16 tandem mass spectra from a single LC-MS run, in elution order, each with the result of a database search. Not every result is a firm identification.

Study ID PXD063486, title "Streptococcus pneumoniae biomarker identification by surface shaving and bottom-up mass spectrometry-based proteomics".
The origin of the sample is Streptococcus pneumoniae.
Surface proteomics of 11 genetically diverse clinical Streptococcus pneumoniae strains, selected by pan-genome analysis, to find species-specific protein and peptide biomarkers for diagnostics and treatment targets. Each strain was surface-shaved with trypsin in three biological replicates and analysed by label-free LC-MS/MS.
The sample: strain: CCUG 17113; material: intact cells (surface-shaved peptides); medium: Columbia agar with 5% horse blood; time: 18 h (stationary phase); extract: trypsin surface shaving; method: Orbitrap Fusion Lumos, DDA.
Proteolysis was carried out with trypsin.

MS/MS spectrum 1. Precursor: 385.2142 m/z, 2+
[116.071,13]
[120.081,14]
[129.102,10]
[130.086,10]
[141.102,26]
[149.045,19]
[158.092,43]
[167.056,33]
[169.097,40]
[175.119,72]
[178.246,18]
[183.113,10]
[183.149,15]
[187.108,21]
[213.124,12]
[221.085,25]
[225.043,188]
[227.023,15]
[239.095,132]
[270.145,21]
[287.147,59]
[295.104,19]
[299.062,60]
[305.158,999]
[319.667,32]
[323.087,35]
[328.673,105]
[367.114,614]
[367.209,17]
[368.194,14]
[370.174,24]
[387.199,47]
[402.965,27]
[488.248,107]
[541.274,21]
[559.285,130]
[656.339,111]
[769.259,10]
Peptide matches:
  IPATPDR, probability 0.99
Formula: C33H56N10O11; Precursor mass error: +1.1 ppm; Explained intensity: 23%; Neutral mass: 768.414 Da
What each peak is:
175.119,y1 +R
387.199,y3 +PD
488.248,y4 +T
559.285,y5 +A
656.339,y6 +P
328.673,y6++
158.092,y1-NH3
370.174,y3-NH3
541.274,y5-H2O
319.667,y6-H2O++
183.149,a2
270.145,int PAT

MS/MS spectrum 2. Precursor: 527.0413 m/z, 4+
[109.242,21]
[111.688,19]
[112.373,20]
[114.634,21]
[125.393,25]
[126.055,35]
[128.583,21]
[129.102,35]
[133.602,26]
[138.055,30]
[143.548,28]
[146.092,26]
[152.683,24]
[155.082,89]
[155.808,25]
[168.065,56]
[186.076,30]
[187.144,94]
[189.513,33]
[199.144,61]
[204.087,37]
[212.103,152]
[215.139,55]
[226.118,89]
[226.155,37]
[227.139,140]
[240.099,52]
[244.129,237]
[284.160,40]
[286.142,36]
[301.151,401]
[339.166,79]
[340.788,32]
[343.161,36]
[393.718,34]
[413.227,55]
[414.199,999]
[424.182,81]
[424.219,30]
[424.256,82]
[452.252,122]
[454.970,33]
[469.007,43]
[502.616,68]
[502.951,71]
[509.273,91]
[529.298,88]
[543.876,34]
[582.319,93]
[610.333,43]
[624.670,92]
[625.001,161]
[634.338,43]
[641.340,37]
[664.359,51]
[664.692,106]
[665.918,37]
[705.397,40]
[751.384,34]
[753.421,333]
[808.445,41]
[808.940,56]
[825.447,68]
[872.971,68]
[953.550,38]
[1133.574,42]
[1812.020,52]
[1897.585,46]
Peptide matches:
  LTQQQPPKTEKPAQPSTPK as its M+1 isotope, probability 0.90
Formula: C92H154N26O30; Explained intensity: 48%; Neutral mass: 2104.136 Da (M+1 peak)
What each peak is:
529.298,y5
825.447,y8 +PAQ
413.227,y8++
953.550,y9 +K
753.421,y14++
502.616,y14+++
664.359,y18+++
215.139,b2 +LT
129.102,y1-H2O
226.155,y2-H2O
227.139,y2-NH3
808.445,y15-H2O++
808.940,y15-NH3++
872.971,y16-NH3++
452.252,b8-H2O++
187.144,a2
286.142,int PST
414.199,int QPST
424.256,int PPKT
502.951,y14+++ iso1
664.692,y18+++ iso1

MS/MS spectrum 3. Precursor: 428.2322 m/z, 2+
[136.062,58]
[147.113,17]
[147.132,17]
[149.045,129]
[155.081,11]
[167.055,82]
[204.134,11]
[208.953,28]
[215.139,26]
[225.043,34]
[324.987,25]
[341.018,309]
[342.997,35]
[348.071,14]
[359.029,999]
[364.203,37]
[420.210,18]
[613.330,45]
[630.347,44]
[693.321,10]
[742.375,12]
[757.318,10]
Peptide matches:
  LEGPPGTGK, probability 0.80
Neutral mass: 854.450 Da
What each peak is:
147.113,y1 +K
204.134,y2 +G
613.330,y7
742.375,y8 +E
215.139,a2

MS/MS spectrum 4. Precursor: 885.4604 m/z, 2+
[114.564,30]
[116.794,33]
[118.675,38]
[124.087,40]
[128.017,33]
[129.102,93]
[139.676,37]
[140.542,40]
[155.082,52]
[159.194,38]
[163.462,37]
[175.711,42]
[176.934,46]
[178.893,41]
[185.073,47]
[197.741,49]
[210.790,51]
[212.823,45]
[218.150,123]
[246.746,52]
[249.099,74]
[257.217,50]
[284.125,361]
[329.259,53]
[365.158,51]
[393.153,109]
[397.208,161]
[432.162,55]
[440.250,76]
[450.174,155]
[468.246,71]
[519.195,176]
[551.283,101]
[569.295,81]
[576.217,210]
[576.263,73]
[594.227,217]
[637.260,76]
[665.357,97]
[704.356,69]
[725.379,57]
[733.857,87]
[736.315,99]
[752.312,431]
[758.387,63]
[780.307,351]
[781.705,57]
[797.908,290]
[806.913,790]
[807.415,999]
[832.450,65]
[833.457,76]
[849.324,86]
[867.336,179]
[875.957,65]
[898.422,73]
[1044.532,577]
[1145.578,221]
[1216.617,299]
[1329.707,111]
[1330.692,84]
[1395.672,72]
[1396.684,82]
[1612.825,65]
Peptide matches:
  GVPGELATPDKKENDAK as its M+1 isotope, probability 0.99
Formula: C75H125N21O28; Explained intensity: 56%; Neutral mass: 1768.906 Da (M+1 peak)
What each peak is:
218.150,y2 +AK
576.263,y5 +END
704.356,y6 +K
832.450,y7 +K
1044.532,y9 +PD
1145.578,y10 +T
1216.617,y11 +A
1329.707,y12 +L
665.357,y12++
758.387,y14++ +GE
1612.825,y15 +P
806.913,y15++
725.379,b8
797.908,y15-H2O++
129.102,a2
875.957,p-H2O++
284.125,int PGE
397.208,int PGEL
468.246,int PGELA
569.295,int PGELAT
807.415,y15++ iso1
833.457,y7 iso1

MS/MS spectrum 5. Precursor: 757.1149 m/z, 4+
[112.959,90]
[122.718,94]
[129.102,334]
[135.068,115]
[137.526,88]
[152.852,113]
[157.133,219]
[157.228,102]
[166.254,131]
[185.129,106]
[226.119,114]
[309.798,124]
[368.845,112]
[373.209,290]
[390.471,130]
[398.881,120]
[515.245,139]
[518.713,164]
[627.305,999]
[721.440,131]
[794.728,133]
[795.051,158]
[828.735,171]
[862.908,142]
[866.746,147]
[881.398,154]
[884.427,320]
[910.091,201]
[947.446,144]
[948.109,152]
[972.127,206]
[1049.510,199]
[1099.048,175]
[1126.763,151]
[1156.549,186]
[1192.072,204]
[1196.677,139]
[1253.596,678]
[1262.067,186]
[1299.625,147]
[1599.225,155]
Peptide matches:
  IANENTGEVSN[Deamidated]KPSDSKPPVEESNQPEK, probability 0.70
  IANENTGEVSNKPSDSKPPVEESNQPEK as its M+1 isotope, probability 0.15
The extra dalton could be deamidation or an isotope peak.
Neutral mass: 3024.430 Da
What each peak is for the leading candidate:
373.209,y3 +PEK
1156.549,y10
1253.596,y11 +P
627.305,y11++
884.427,y16++
1049.510,y19++ +SN[Deamidated]K
1099.048,y20++ +V
1192.072,y22++ +GE
795.051,y22+++
828.735,y23+++ +T
1299.625,y24++ +N
866.746,y24+++
185.129,b2 +IA
129.102,y1-H2O
157.133,a2
226.119,int QP
515.245,int PSDSK

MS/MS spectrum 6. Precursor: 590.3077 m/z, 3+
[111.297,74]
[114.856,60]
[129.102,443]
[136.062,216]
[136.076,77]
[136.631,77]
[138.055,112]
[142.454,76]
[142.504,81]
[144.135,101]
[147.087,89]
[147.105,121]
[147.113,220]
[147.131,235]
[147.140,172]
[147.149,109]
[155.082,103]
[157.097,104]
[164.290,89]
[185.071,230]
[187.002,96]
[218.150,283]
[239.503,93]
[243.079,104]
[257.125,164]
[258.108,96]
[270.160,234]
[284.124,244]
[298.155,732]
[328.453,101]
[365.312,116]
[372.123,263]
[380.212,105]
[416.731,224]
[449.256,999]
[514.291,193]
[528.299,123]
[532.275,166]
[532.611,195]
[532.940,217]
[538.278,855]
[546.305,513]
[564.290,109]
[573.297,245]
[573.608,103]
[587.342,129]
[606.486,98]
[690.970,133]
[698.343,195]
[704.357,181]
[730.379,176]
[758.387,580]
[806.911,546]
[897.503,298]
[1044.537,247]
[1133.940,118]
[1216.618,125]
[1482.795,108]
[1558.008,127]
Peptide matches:
  GVPGELATPDKKENDAK, probability 0.90
Formula: C75H125N21O28; Precursor mass error: +0.6 ppm; Explained intensity: 35%; Neutral mass: 1767.901 Da
What each peak is:
147.113,y1 +K
218.150,y2 +A
704.357,y6
416.731,y7++ +K
1044.537,y9 +PD
573.297,y10++ +T
1216.618,y11 +A
758.387,y14++ +GEL
806.911,y15++ +P
538.278,y15+++
157.097,b2 +GV
564.290,y10-H2O++
129.102,a2
284.124,int PGE

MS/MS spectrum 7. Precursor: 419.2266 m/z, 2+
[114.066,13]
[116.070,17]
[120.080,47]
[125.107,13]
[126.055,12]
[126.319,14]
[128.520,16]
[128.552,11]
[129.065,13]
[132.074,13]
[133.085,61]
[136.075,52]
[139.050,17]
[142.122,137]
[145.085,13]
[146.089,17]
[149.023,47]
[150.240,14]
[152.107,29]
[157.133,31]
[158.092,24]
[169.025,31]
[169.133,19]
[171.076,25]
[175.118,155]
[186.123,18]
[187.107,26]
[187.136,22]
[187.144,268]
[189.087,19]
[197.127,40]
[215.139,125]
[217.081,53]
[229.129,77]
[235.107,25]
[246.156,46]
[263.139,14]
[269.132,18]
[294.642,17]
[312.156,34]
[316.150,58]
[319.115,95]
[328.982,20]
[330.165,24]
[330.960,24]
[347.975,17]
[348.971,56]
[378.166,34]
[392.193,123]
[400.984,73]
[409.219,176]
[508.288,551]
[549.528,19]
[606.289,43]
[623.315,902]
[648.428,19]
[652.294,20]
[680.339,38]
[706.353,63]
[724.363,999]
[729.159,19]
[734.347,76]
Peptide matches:
  ITDVYAR, probability 0.99
Formula: C37H60N10O12; Precursor mass error: -0.7 ppm; Explained intensity: 77%; Neutral mass: 836.439 Da
What each peak is:
175.118,y1 +R
246.156,y2 +A
409.219,y3 +Y
508.288,y4 +V
623.315,y5 +D
312.156,y5++
724.363,y6 +T
215.139,b2 +IT
330.165,b3 +D
158.092,y1-NH3
229.129,y2-NH3
392.193,y3-NH3
606.289,y5-NH3
706.353,y6-H2O
197.127,b2-H2O
187.144,a2
189.087,int TD-CO
217.081,int TD
235.107,int YA
263.139,int VY
316.150,int TDV
378.166,int DVY
136.075,immonium Y

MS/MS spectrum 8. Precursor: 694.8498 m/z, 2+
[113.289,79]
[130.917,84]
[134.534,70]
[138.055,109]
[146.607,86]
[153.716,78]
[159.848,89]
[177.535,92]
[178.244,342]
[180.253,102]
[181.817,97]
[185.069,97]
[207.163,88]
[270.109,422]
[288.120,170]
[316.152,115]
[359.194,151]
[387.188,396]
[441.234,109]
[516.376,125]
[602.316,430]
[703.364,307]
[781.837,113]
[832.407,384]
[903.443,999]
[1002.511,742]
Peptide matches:
  ASEVVAETPSAEAK, probability 0.90
Formula: C58H97N15O24; Precursor mass error: +1.4 ppm; Explained intensity: 70%; Neutral mass: 1387.685 Da
What each peak is:
602.316,y6
703.364,y7 +T
832.407,y8 +E
903.443,y9 +A
1002.511,y10 +V
288.120,b3 +ASE
387.188,b4 +V
270.109,b3-H2O
359.194,a4
316.152,int SEV

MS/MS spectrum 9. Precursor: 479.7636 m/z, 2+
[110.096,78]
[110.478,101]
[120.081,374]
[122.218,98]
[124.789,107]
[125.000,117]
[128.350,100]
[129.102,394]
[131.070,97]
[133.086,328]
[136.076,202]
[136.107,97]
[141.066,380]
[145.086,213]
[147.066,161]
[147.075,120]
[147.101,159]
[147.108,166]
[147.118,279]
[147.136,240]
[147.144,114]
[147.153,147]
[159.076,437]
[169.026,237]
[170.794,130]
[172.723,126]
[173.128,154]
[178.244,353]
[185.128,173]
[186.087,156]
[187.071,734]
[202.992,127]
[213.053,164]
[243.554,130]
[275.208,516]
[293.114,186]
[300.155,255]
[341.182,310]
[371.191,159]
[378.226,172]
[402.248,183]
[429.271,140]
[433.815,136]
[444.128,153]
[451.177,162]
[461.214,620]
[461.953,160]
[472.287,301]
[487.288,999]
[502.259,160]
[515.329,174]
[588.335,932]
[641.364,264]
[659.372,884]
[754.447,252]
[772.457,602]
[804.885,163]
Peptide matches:
  GELATPDKK, probability 0.99
Formula: C41H71N11O15; Precursor mass error: -0.5 ppm; Explained intensity: 46%; Neutral mass: 957.513 Da
What each peak is:
275.208,y2 +KK
487.288,y4 +PD
588.335,y5 +T
659.372,y6 +A
772.457,y7 +L
187.071,b2 +GE
300.155,b3 +L
371.191,b4 +A
129.102,y1-H2O
641.364,y6-H2O
754.447,y7-H2O
159.076,a2
185.128,int LA
341.182,int PDK

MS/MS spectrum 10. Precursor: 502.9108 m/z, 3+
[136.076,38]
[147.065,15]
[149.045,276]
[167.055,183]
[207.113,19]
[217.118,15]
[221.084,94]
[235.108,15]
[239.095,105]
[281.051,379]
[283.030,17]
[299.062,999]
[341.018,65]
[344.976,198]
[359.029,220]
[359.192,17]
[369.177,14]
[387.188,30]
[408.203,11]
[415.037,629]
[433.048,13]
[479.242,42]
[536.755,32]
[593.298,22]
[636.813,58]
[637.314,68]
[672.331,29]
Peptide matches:
  YASIDAAPEERER, probability 0.90
Formula: C63H99N19O24; Precursor mass error: -0.3 ppm; Explained intensity: 9%; Neutral mass: 1505.711 Da
What each peak is:
408.203,y6++
479.242,y8++ +AA
536.755,y9++ +D
593.298,y10++ +I
636.813,y11++ +S
672.331,y12++ +A
235.108,b2 +YA
207.113,a2
136.076,immonium Y
637.314,y11++ iso1

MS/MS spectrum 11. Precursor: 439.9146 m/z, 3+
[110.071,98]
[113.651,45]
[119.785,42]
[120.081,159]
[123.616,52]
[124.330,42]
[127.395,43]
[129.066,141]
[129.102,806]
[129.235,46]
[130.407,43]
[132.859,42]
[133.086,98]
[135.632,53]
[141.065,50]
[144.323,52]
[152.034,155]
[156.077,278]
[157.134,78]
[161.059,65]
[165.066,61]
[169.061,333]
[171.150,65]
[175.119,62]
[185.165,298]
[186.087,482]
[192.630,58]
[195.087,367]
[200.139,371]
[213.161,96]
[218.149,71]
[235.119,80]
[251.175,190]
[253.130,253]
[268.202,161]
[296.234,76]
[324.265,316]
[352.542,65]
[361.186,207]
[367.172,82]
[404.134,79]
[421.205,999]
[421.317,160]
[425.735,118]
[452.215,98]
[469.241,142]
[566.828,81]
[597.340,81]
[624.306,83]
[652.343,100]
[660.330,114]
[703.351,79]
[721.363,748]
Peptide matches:
  GQVIAKPGSINPH, probability 0.99
Formula: C58H96N18O17; Precursor mass error: +1.4 ppm; Explained intensity: 33%; Neutral mass: 1316.722 Da
What each peak is:
156.077,y1 +H
253.130,y2 +P
367.172,y3 +N
624.306,y6 +GSI
721.363,y7 +P
361.186,y7++
566.828,y11++
186.087,b2 +GQ
235.119,y2-H2O
703.351,y7-H2O
169.061,b2-NH3
469.241,int PGSIN
110.071,immonium H

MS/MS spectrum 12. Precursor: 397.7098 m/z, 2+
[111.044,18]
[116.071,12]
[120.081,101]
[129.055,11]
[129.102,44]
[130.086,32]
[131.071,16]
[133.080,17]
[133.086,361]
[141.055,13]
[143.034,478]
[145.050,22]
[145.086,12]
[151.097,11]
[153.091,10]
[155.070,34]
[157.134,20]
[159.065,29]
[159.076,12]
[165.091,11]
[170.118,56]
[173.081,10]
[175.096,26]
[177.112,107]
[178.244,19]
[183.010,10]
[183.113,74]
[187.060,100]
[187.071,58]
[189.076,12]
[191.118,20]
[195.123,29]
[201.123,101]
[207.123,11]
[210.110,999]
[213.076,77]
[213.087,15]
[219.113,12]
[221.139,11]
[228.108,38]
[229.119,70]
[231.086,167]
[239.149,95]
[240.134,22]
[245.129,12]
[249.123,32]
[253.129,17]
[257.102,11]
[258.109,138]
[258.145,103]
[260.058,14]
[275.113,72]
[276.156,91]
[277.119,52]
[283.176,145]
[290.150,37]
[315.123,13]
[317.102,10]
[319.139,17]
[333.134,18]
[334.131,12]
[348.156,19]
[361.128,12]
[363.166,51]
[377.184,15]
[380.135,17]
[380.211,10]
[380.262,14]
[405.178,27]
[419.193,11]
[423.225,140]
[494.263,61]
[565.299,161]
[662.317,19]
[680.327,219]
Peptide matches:
  LDAAFEK as its M+1 isotope, probability 0.99
Formula: C36H56N8O12; Explained intensity: 28%; Neutral mass: 793.405 Da (M+1 peak)
What each peak is:
276.156,y2 +EK
423.225,y3 +F
494.263,y4 +A
565.299,y5 +A
680.327,y6 +D
229.119,b2 +LD
129.102,y1-H2O
130.086,y1-NH3
258.145,y2-H2O
662.317,y6-H2O
201.123,a2
258.109,int DAA
290.150,int AAF
348.156,int AFE
405.178,int DAAF
419.193,int AAFE
120.081,immonium F

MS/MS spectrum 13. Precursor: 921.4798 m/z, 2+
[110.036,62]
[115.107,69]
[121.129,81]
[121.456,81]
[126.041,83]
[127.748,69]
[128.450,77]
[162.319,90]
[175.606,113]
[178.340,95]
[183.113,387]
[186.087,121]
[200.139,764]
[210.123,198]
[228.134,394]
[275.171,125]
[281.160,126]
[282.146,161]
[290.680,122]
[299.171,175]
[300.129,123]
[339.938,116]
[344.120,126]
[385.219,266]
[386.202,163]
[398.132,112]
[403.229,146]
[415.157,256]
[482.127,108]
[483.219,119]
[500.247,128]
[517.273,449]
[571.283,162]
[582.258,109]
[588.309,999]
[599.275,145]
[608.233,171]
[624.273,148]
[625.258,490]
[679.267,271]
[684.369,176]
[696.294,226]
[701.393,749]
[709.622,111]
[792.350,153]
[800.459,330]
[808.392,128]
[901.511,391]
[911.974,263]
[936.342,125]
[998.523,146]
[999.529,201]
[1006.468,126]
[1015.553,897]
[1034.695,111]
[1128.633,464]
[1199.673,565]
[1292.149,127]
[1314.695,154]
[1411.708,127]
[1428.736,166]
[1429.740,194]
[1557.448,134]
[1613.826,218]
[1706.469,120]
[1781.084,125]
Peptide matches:
  QVANNDAINTVIANQQK as its M+1 isotope, probability 0.99
Formula: C76H129N25O28; Explained intensity: 75%; Neutral mass: 1840.945 Da (M+1 peak)
What each peak is:
275.171,y2 +QK
403.229,y3 +Q
517.273,y4 +N
588.309,y5 +A
701.393,y6 +I
800.459,y7 +V
901.511,y8 +T
1015.553,y9 +N
1128.633,y10 +I
1199.673,y11 +A
1314.695,y12 +D
1428.736,y13 +N
1613.826,y15 +AN
228.134,b2 +QV
299.171,b3 +A
385.219,y3-H2O
386.202,y3-NH3
500.247,y4-NH3
571.283,y5-NH3
684.369,y6-NH3
998.523,y9-NH3
1411.708,y13-NH3
210.123,b2-H2O
281.160,b3-H2O
282.146,b3-NH3
624.273,b6-H2O
625.258,b6-NH3
696.294,b7-NH3
808.392,b8-H2O
200.139,a2
911.974,p-H2O++
186.087,int AN
300.129,int ANN
344.120,int NND
415.157,int ANND
999.529,y9-NH3 iso1
1429.740,y13 iso1

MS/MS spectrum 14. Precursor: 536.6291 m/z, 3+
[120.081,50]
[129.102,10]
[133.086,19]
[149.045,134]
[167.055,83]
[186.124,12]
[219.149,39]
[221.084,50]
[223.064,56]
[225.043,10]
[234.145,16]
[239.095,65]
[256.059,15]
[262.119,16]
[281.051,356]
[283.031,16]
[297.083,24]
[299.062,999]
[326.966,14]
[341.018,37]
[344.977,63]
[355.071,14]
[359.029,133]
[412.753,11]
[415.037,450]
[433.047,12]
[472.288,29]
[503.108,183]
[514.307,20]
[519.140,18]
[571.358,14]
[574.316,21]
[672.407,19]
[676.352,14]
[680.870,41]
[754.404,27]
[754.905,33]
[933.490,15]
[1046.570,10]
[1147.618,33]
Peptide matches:
  VFNVTLEKDEVVSK as its M+1 isotope, probability 0.90
Formula: C72H119N17O24; Explained intensity: 9%; Neutral mass: 1606.865 Da (M+1 peak)
What each peak is:
234.145,y2 +SK
676.352,y6
933.490,y8 +EK
1147.618,y10 +TL
574.316,y10++
680.870,y12++ +NV
754.404,y13++ +F
129.102,y1-H2O
219.149,a2
120.081,immonium F
754.905,y13++ iso1

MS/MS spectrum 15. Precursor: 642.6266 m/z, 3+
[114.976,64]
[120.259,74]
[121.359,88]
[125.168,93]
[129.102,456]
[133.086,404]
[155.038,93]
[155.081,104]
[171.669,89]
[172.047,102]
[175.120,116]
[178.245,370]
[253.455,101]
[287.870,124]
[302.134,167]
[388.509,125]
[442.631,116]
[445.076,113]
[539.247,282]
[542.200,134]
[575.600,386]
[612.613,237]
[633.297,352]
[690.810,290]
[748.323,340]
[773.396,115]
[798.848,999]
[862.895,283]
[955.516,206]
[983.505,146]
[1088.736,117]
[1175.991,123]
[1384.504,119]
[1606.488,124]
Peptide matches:
  AEKTDDQQAEEDYARR as its M+1 isotope, probability 0.90
Formula: C77H121N25O33; Explained intensity: 39%; Neutral mass: 1924.858 Da (M+1 peak)
What each peak is:
175.120,y1 +R
633.297,y10++
690.810,y11++ +D
748.323,y12++ +D
798.848,y13++ +T
862.895,y14++ +K
575.600,y14+++

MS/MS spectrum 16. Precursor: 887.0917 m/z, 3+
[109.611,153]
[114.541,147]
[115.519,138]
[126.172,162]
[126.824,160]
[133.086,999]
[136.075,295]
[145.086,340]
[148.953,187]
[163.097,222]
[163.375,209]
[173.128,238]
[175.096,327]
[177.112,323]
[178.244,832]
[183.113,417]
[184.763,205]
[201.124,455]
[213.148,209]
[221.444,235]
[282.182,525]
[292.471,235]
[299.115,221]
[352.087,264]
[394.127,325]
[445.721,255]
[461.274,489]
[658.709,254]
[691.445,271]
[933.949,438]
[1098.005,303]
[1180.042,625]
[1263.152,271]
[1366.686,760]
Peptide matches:
  VTVYDDVNDNGVYDEGVDKVLNSK as its M+2 isotope, probability 0.45
  VTVYDDVNDN[Deamidated]GVYDEGVDKVLNSK as its M+1 isotope, probability 0.10
The extra dalton could be deamidation or an isotope peak.
Neutral mass: 2658.253 Da (M+2 peak)
What each peak is for the leading candidate:
461.274,y4
1366.686,y12
1098.005,y20++
201.124,b2 +VT
183.113,b2-H2O
282.182,b3-H2O
173.128,a2
394.127,int YDD
136.075,immonium Y